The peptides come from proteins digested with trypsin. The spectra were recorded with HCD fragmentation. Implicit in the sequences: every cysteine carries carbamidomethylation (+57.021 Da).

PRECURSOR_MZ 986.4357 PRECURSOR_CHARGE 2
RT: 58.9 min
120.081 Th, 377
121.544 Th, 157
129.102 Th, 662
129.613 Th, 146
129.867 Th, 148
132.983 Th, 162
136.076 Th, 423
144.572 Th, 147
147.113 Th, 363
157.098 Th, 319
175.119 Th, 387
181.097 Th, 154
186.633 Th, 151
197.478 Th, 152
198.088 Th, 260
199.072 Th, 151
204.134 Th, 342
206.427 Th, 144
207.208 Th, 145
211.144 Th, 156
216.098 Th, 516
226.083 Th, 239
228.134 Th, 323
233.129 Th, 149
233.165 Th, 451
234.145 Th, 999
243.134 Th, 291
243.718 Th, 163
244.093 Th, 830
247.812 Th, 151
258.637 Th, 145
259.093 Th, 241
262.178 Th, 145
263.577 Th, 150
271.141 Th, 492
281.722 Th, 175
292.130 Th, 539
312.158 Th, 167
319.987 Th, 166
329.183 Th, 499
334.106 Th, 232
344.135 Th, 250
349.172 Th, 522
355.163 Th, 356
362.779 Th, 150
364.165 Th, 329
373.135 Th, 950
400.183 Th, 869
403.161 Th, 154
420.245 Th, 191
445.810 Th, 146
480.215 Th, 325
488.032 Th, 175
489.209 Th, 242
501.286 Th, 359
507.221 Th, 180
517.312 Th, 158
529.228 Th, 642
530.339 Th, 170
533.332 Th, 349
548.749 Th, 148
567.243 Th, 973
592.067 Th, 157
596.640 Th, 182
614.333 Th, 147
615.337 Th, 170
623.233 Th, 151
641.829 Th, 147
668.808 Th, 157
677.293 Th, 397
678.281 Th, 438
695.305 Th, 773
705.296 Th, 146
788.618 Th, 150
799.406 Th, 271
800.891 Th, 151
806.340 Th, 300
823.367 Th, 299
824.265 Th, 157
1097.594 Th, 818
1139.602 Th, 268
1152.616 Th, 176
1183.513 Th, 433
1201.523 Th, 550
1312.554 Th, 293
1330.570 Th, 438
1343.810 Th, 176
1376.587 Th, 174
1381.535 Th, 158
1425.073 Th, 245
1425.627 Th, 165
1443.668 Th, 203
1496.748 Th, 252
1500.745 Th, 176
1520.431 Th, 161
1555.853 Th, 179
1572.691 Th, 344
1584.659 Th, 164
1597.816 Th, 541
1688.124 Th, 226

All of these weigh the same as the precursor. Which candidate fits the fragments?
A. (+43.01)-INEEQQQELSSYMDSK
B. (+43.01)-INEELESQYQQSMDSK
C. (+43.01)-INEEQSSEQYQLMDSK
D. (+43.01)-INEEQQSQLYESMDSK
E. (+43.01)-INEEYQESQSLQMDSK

B: (+43.01)-INEELESQYQQSMDSK. Number of matched b and y ions: 10 for A, 15 for B, 10 for C, 11 for D and 10 for E.

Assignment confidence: confident
Labelled peaks: 147.11 [y1]; 234.15 [y2]; 349.17 [y3]; 480.22 [y4]; 567.24 [y5]; 695.31 [y6]; 823.37 [y7]; 1201.52 [y10]; 1330.57 [y11]; 1443.67 [y12]; 1572.69 [y13]; 157.10 [b1]; 271.14 [b2]; 400.18 [b3]; 529.23 [b4]; 677.29 [y6-H2O]; 678.28 [y6-NH3]; 806.34 [y7-NH3]; 548.75 [y9-H2O^2+]; 1183.51 [y10-H2O]; 1312.55 [y11-H2O]; 1425.63 [y12-H2O]; 129.10 [a1]; 334.11 [internal SMD]; 373.14 [internal NEE]; 507.22 [internal SQYQ]; 136.08 [imm(Y)]